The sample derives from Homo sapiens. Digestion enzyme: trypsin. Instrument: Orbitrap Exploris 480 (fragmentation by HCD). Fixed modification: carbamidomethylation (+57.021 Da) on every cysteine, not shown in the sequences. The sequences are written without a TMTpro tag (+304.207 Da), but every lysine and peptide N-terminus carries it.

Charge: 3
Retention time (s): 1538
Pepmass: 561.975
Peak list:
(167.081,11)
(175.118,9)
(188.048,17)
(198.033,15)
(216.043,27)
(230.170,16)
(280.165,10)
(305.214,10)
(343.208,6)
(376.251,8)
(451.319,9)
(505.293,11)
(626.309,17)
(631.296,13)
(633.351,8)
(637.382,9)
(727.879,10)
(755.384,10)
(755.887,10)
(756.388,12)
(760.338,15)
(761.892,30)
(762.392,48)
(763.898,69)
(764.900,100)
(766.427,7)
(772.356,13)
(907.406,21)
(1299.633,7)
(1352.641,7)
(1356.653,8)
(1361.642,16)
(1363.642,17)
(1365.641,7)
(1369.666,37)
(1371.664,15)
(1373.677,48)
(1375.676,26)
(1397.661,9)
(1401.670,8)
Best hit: AEQEREGEK
How sure: good, 90%
Elemental formula: C58[13C]14H120N16[15N]4O25
Theoretical neutral mass: 1682.9085 Da
Bond coverage: 7 of 8
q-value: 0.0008
Protein match: Interferon-induced GTP-binding protein Mx1 (MX1, P20591)
Position in protein: 511-519
Taxon: Homo sapiens
Precursor neutral mass: 1682.903 Da
Order not shown by the fragments: G7-E8
Annotated peaks: [(305.214, "tag ion"), (376.251, "b1"), (451.319, "y1"), (505.293, "b2"), (633.351, "b3"), (637.382, "y3"), (762.392, "b4"), (766.427, "y4")]